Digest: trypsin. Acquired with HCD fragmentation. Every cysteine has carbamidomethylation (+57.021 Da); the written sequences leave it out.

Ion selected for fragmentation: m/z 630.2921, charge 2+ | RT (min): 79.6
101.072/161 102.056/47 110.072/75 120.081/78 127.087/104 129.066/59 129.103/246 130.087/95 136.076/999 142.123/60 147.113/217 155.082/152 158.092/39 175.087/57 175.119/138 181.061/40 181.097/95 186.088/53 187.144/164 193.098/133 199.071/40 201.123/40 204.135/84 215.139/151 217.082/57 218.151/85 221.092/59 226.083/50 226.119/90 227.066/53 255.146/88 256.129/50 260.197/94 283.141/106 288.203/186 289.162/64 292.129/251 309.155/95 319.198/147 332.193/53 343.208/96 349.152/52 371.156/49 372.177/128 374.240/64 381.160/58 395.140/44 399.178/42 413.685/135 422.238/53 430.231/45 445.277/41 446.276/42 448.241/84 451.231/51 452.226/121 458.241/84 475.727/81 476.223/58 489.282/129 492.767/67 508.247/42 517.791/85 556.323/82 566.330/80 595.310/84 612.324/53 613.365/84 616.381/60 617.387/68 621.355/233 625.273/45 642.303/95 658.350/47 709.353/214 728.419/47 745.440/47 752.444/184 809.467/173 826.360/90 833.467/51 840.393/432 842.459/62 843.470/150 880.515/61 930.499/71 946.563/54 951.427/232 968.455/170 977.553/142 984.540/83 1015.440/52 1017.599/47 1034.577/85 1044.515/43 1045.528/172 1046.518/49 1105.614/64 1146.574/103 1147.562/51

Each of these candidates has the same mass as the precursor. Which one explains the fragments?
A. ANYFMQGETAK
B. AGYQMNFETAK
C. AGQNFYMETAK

B - AGYQMNFETAK.

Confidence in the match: almost certain
Interpreted peaks: [(147.11, "y1+"), (218.15, "y2+"), (319.20, "y3+"), (448.24, "y4+"), (595.31, "y5+"), (709.35, "y6+"), (840.39, "y7+"), (968.46, "y8+"), (129.07, "b2+"), (292.13, "b3+"), (129.10, "y1-H2O+"), (130.09, "y1-NH3+"), (201.12, "y2-NH3+"), (430.23, "y4-H2O+"), (951.43, "y8-NH3+"), (475.73, "y8-H2O++"), (101.07, "a2+"), (349.15, "int GYQ"), (102.06, "E immonium"), (120.08, "F immonium"), (136.08, "Y immonium")]